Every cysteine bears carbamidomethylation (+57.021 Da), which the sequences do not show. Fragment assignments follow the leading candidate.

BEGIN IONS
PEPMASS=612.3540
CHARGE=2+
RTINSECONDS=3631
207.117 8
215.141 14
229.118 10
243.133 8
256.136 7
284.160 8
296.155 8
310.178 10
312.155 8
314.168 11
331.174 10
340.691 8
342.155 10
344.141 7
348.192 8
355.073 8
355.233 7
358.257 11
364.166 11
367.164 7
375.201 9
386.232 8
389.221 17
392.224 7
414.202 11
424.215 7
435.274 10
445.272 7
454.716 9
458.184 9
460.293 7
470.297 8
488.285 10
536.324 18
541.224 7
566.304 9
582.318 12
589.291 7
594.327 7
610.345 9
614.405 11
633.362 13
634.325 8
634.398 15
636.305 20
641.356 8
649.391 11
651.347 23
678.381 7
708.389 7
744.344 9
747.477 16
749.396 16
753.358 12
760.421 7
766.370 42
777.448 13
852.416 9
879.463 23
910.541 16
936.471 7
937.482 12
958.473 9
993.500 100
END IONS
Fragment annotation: 634.398 = y5, 747.477 = y6, 910.541 = y7, 243.133 = b2, 314.168 = b3, 470.297 = y4-NH3, 296.155 = b3-H2O, 215.141 = a2
Best hit: ELAYIFQVIK - strong, 90%
PTMs: none
Theoretical neutral mass: 1222.6962 Da
Precursor mass error: -2.2 ppm
Bond coverage: 4 of 9
Probably mixed in: DLGGLDDTIFR (2+, m/z 611.31): 229.118 = b2, 435.274 = y3, 536.324 = y4, 651.347 = y5, 766.370 = y6, 879.463 = y7, 993.500 = y9

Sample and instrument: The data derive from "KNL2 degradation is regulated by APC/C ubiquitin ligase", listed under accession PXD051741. This sample is of Arabidopsis thaliana origin. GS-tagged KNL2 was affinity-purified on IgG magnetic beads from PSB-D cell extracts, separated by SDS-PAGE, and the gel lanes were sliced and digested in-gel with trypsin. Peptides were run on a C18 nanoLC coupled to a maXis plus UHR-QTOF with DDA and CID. The sample: extract: IgG bead affinity purification, in-gel tryptic digest. The digesting enzyme was trypsin. The instrument used was maXis.